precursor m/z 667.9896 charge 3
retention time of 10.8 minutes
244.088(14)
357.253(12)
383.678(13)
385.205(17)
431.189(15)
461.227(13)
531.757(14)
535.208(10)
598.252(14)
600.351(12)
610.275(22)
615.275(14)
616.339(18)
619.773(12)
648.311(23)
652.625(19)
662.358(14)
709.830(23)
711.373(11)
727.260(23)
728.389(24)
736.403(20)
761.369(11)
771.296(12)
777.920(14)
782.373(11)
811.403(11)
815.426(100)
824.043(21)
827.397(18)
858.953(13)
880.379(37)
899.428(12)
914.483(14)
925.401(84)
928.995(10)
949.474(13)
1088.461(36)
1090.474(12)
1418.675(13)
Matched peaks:
815.43 → y7
925.40 → b7
1088.46 → b8
728.39 → y6
709.83 → y12^2+
914.48 → y8
1418.68 → y12
899.43 → y15^2+
357.25 → y3
711.37 → y6-NH3
Best match: (+57.02)-FLEHPEDYVSQNEPLK
ID confidence: outside chance

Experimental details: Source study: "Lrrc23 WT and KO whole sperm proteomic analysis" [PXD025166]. Source organism: Mus musculus. Sample conditions: material: sperm; genotype: wild type; extract: urea lysate, trypsin digest. Proteins were proteolysed with trypsin. The instrument used was timsTOF Pro.